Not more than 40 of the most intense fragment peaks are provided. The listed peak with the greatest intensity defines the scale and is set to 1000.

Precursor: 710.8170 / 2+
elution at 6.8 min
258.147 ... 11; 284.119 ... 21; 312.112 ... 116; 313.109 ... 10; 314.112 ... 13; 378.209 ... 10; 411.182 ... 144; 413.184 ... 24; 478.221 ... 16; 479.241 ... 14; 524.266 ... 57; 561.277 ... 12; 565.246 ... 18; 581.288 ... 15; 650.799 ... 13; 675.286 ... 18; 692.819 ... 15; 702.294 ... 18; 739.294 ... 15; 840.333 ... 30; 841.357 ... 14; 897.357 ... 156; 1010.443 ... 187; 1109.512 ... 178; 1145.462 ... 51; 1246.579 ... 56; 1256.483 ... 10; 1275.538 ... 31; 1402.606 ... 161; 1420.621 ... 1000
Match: C[Propionamide]HVIGTC[Propionamide]SSDEK
Reliability: 99%
Modified residues: propionamide on C1 and propionamide on C7; Molecular formula: C56H93N17O22S2; Mass error: +5.1 ppm; Matched intensity: 86%; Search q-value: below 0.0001; Protein match: Prostaglandin reductase 3 (PTGR3, Q8N4Q0); Position in protein: 198-209; Protein's organism: Homo sapiens; Measured neutral mass: 1419.619 Da; Order not shown by the fragments: S9-D10, E11-K12
Fragment assignments:
ion	m/z
y4	478.221
y5	565.246
y6	739.294
y7	840.333
y8	897.357
y9	1010.443
y10	1109.512
y11	1246.579
b2	312.112
b3	411.182
b4	524.266
b5	581.288
b10	1145.462
y2-H2O	258.147
b11-H2O	1256.483
a2	284.119
parent-NH3++	702.294
parent	1420.621

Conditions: organism=Homo sapiens. Sample conditions: material: cerebral cortex; clinical group: chronic traumatic encephalopathy; extract: sarkosyl-insoluble fraction. Protease: trypsin. The mass spectrometer used for acquisition was timsTOF Pro.